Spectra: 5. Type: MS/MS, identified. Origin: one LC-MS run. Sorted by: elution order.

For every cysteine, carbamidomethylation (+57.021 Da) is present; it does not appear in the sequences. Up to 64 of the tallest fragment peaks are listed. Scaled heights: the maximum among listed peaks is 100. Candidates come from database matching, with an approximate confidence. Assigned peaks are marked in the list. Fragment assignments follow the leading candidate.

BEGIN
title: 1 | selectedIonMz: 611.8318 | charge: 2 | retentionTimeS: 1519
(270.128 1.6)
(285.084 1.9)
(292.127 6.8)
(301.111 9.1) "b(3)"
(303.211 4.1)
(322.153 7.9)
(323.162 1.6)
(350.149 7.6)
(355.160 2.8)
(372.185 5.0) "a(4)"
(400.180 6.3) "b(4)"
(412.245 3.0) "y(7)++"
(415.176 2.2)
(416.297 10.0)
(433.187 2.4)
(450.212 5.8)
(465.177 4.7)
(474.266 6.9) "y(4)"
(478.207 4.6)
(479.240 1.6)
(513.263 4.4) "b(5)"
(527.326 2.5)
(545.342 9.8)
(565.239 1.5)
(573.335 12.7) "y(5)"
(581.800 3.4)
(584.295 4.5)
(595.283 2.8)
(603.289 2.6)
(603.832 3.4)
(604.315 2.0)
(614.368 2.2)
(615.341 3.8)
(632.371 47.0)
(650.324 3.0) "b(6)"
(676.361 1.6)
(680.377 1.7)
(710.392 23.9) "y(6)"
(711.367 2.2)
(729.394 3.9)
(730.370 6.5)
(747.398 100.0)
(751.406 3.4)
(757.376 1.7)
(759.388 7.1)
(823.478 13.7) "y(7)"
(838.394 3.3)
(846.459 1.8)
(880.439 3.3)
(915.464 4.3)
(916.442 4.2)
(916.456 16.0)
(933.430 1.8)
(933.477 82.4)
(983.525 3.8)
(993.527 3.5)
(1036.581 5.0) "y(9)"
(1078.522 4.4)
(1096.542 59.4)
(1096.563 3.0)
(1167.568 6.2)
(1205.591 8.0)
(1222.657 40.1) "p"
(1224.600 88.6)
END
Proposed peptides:
  ADNVIHVVAER (90%)
Modified residues: none
Monoisotopic mass: 1221.6466 Da
Precursor error: +2.0 ppm
Species: Caulobacter vibrioides
Neutral mass: 1221.649 Da
Order not fixed by the main ion series: A1-D2, V8-R11
Probably co-isolated: GAYWDSEIKR, 2+, precursor 612.80. Ions: b(3) at 292.127, y(2) at 303.211, y(3) at 416.297, b(4) at 478.207, y(4) at 545.342, y(5) at 632.371, y(6) at 747.398, y(7) at 933.477, y(8) at 1096.542, y(9) at 1167.568

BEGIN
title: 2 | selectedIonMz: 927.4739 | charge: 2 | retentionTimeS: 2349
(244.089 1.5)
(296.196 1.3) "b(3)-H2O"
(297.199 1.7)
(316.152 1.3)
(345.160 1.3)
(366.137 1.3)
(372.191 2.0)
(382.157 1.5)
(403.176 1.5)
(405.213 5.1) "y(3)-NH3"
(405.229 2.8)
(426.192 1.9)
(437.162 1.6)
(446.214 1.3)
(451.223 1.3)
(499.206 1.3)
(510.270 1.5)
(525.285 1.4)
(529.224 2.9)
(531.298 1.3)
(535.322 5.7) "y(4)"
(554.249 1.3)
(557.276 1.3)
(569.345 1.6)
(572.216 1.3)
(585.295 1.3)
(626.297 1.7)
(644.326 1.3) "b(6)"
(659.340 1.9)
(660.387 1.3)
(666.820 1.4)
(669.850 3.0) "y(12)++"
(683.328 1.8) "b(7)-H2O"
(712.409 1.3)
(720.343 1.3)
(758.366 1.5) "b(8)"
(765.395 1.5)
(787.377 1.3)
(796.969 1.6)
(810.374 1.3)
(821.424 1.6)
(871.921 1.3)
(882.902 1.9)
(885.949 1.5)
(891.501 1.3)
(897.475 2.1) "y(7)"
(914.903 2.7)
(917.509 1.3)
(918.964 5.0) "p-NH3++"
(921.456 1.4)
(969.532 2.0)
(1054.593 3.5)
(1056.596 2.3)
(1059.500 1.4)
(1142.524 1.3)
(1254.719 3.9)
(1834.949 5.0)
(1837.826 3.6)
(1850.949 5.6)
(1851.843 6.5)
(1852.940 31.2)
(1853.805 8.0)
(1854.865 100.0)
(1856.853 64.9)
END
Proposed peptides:
  ISLSDQGGQANFTLQFK (90%)
Modified residues: none
Monoisotopic mass: 1852.9319 Da
Precursor error: +0.7 ppm
Species: Caulobacter vibrioides
Neutral mass: 1852.933 Da
Order not fixed by the main ion series: I1-D5, Q9-A10, N11-T13, L14-K17

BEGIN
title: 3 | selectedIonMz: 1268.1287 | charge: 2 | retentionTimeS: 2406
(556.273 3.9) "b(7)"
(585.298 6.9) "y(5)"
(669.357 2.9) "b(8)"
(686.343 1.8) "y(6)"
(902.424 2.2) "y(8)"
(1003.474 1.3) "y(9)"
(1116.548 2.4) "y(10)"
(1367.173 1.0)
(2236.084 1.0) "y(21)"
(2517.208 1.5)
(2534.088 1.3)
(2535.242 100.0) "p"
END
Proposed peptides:
  IADAGGAICINSIYLTDTTPSPER (90%)
Modified residues: only the fixed ones
Monoisotopic mass: 2534.2323 Da
Precursor error: +4.2 ppm
Species: Caulobacter vibrioides
Neutral mass: 2534.243 Da
Order not fixed by the main ion series: I1-D3, A4-A7, C9-Y14, D17-T18, P20-R24

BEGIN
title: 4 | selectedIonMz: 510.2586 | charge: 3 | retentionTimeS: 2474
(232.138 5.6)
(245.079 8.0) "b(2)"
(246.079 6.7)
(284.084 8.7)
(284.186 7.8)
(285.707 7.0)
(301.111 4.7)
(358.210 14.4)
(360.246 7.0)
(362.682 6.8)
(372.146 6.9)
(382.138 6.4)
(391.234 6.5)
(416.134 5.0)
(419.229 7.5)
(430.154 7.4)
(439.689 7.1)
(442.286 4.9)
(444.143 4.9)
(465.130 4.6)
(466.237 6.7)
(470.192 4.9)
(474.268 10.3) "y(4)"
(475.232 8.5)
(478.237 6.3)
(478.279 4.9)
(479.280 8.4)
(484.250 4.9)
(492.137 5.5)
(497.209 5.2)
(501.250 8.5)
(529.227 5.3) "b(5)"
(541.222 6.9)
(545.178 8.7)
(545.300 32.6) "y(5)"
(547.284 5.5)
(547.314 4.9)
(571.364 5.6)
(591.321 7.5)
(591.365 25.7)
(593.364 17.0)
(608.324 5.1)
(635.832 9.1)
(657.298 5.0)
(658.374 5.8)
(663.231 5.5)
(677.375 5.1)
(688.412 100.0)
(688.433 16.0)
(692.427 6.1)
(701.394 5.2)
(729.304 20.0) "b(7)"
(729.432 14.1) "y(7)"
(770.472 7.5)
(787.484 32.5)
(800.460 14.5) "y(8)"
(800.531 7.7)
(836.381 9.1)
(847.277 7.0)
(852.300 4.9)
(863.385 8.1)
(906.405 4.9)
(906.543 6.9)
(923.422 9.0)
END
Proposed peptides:
  DEIGNEAAALADAIR (90%)
Modified residues: none
Monoisotopic mass: 1527.7529 Da
Precursor error: +0.7 ppm
Species: Caulobacter vibrioides
Neutral mass: 1527.754 Da
Order not fixed by the main ion series: D1-E2, I3-N5, E6-A7, A9-L10, D12-R15

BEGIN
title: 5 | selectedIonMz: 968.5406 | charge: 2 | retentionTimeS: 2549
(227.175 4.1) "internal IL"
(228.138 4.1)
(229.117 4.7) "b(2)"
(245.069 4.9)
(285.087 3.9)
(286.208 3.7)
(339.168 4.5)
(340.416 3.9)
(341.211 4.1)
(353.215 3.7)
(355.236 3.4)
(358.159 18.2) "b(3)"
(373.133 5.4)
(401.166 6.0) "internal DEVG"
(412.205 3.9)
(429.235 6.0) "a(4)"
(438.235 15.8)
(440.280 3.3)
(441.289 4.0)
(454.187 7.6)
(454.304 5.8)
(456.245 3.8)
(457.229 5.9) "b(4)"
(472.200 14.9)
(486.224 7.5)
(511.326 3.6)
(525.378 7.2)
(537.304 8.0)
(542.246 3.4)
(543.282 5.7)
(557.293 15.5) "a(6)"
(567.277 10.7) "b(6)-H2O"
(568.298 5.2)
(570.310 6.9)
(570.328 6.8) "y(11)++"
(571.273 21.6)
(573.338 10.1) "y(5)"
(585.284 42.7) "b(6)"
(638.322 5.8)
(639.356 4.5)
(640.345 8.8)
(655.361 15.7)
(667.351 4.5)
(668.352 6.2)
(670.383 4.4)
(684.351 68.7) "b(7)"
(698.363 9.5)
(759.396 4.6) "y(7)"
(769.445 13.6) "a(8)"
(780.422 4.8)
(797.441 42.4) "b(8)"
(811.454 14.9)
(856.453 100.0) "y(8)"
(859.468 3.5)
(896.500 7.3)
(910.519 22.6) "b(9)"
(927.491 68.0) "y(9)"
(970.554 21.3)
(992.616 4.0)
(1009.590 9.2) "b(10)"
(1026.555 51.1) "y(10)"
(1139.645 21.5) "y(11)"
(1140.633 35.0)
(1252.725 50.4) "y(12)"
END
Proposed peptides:
  LDEVGAVILVAPGEEVVAR (99%)
Modified residues: none
Monoisotopic mass: 1935.0677 Da
Precursor error: -0.5 ppm
Species: Caulobacter vibrioides
Neutral mass: 1935.067 Da
Order not fixed by the main ion series: L1-D2, G5-A6, G13-E14, E15-R19

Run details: The sample was taken from Caulobacter vibrioides NA1000. Experimental condition: strain: NA1000; material: whole cells. Peptides were generated by digestion with trypsin. Which instrument? timsTOF Pro.